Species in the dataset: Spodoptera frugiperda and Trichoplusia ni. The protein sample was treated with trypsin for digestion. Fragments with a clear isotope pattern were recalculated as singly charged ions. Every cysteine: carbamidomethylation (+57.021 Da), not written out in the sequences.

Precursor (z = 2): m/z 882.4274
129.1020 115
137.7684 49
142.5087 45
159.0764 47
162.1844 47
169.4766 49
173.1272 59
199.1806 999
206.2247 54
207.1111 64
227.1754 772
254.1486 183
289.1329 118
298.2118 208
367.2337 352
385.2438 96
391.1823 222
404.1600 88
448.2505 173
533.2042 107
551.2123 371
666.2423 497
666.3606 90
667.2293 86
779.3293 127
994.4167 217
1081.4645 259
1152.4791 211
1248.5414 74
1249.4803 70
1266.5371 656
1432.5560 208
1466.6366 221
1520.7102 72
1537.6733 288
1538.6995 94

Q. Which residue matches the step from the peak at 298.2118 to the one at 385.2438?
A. The gap equals 87.0320 and corresponds to serine (S), which has a residue mass of 87.0320.

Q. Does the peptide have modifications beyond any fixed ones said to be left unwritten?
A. Negative.

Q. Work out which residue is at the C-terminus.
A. Aspartate, symbol D.

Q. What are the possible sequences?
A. LIASINASNTIDCKED
Estimated confidence: 0.99

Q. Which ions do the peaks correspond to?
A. 391.1823 y3, 551.2123 y4, 666.2423 y5, 779.3293 y6, 994.4167 y8, 1081.4645 y9, 1152.4791 y10, 1266.5371 y11, 1466.6366 y13, 1537.6733 y14, 227.1754 b2, 298.2118 b3, 385.2438 b4, 533.2042 y4-H2O, 1249.4803 y11-NH3, 367.2337 b4-H2O, 199.1806 a2, 159.0764 int AS, 289.1329 int CK, 404.1600 int DCK

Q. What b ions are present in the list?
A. b2, b3 and b4.

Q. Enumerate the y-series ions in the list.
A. y3, y4, y5, y6, y8, y9, y10, y11, y13 and y14.